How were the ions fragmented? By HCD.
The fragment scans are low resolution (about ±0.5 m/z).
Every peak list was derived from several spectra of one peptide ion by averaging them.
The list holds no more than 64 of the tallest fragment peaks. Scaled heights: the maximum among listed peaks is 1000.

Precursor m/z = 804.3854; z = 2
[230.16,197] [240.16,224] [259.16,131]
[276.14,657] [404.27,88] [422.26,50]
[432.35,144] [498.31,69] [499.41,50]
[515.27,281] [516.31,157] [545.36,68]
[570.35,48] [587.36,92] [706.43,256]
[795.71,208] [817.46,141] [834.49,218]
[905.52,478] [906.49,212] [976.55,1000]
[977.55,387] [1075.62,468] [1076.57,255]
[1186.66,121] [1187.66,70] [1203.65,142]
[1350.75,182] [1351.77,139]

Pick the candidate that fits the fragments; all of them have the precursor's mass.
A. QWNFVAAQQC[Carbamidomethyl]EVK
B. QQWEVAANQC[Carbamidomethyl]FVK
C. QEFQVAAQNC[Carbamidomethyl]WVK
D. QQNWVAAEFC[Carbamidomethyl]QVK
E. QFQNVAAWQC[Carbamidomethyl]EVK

Choose C, QEFQVAAQNC[Carbamidomethyl]WVK. Looking at matched b and y ions, we get 2 for A, 2 for B, 8 for C, 1 for D and 3 for E.

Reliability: 99%
Peak annotations:
a2	230.16
b2-H2O	240.16
y3	432.35
b4-H2O	515.27
y5	706.43
parent-H2O²⁺	795.71
y6-NH3	817.46
y6	834.49
y7	905.52
y7 isotope	906.49
y8	976.55
y8 isotope	977.55
y9	1075.62
y9 isotope	1076.57
y10-NH3	1186.66
y10-NH3 isotope	1187.66
y10	1203.65
y11	1350.75
y11 isotope	1351.77